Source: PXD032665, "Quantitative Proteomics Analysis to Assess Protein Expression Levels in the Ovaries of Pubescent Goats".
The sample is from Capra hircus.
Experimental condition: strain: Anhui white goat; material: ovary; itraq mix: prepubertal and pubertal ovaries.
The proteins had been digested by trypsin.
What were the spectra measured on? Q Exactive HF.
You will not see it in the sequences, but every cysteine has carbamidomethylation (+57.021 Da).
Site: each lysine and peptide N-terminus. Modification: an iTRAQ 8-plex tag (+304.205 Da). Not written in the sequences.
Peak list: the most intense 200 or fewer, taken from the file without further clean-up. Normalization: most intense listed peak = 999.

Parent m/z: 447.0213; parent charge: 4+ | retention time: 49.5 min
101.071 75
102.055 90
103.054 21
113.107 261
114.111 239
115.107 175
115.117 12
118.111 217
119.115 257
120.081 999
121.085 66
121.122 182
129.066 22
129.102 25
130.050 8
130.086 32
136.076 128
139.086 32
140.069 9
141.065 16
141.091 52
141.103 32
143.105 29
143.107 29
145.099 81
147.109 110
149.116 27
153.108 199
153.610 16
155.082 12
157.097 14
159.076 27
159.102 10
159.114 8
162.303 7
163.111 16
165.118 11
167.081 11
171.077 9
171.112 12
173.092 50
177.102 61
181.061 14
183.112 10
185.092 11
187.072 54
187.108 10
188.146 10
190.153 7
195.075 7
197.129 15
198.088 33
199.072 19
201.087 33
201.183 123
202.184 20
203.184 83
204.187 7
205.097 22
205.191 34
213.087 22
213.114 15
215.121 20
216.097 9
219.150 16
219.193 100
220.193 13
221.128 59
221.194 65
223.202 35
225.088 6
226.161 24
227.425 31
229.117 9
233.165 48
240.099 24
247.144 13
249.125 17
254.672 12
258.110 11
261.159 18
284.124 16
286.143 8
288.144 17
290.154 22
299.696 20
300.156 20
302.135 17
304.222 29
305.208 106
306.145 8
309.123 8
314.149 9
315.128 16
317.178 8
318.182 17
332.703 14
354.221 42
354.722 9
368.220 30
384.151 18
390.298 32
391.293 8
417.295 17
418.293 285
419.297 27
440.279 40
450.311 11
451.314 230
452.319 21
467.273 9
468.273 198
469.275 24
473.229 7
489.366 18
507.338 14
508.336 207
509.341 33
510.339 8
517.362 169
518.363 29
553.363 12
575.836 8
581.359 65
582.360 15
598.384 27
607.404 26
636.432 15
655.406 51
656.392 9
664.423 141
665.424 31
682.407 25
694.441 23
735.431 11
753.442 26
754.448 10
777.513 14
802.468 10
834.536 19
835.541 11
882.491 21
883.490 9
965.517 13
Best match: LVFLGEQSVGK
ID confidence: near certain, 99%
Modifications: only the fixed ones
Explained intensity: 42%
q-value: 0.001
Assigned peaks: imm(Q) at 101.071, imm(E) at 102.055, tag reporter at 113.107, tag reporter at 114.111, tag reporter at 115.107, tag reporter at 115.117, tag reporter at 118.111, tag reporter at 119.115, tag reporter at 121.122, y1++ at 226.161, y2++ at 254.672, cleaved tag at 305.208, int(GEQ) at 315.128, a1+ at 390.298, b1+ at 418.293, b1+ 13C at 419.297, y1+ at 451.314, y1+ 13C at 452.319, a2+ at 489.366, y2+ at 508.336, y2+ 13C at 509.341, y2+ 13C2 at 510.339, b2+ at 517.362, b2+ 13C at 518.363, y3+ at 607.404, a3+ at 636.432, b3+ at 664.423, b3+ 13C at 665.424, y4+ at 694.441, b4+ at 777.513, b5+ at 834.536, b5+ 13C at 835.541
Likely also present: YLTAETFGFK [z=4] - b2+ at 581.359, y2+ at 598.384, y3+ at 655.406, b3+ at 682.407, b4+ at 753.442, y4+ at 802.468